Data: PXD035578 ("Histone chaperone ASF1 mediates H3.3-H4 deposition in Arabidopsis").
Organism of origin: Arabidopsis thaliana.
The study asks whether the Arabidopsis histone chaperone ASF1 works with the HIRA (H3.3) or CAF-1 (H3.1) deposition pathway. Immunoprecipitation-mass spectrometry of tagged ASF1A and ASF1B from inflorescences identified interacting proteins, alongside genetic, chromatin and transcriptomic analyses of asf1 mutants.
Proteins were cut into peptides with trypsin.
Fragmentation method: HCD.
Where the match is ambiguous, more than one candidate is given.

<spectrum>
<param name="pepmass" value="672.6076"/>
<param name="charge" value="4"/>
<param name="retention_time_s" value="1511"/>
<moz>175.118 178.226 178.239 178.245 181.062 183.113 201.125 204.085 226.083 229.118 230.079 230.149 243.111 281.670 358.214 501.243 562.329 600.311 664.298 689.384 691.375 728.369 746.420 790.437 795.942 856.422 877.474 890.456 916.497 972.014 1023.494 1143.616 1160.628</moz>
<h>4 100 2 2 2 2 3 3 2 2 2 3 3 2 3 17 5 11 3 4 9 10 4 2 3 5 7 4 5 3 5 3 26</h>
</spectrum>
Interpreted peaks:
  175.118 y(1)+
  183.113 internal VT-H2O
  201.125 internal VT
  229.118 internal VE
  230.149 internal TK
  243.111 internal QN
  281.670 y(5)++
  501.243 b(5)+
  562.329 y(5)+
  600.311 b(6)+
  691.375 y(6)+
  728.369 b(7)+
  790.437 y(7)+
  856.422 b(8)+
  877.474 y(8)+
  916.497 y(17)++
  972.014 y(18)-NH3++
  1143.616 y(11)-NH3+
  1160.628 y(11)+
Proposed sequence: RAASDVQQNQVTTKPSVSVESTAKR
Probability correct: 90%
Mass error: +0.5 ppm; Share of listed intensity explained: 47%; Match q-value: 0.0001; Residues whose order the peaks leave open: R1-D5, N9-K14, P15-V17, S21-K24